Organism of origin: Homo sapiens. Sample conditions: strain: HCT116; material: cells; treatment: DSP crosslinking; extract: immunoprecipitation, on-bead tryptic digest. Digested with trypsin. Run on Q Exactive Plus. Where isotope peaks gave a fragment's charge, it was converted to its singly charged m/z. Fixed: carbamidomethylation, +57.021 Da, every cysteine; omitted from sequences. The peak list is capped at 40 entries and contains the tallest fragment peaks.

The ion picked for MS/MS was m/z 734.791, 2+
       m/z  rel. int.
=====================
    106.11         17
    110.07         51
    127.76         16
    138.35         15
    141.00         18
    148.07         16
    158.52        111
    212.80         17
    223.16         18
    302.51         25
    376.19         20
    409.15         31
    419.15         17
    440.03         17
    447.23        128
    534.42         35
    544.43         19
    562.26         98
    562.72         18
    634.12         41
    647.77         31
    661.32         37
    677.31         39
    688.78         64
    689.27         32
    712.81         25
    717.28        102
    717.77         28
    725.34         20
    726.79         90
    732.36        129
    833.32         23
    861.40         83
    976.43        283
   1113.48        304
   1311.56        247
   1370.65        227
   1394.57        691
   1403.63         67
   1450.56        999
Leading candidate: [Acetyl]-MGDEM[Oxidation]DAM[Oxidation]IPER (50%) or [Acetyl]-M[Oxidation]GDEMDAM[Oxidation]IPER (10%)
Same sequence; the site is what is uncertain.
Measured neutral mass: 1467.567 Da
Ion assignments under the best match:
661.32 → y5
732.36 → y6
976.43 → y8-18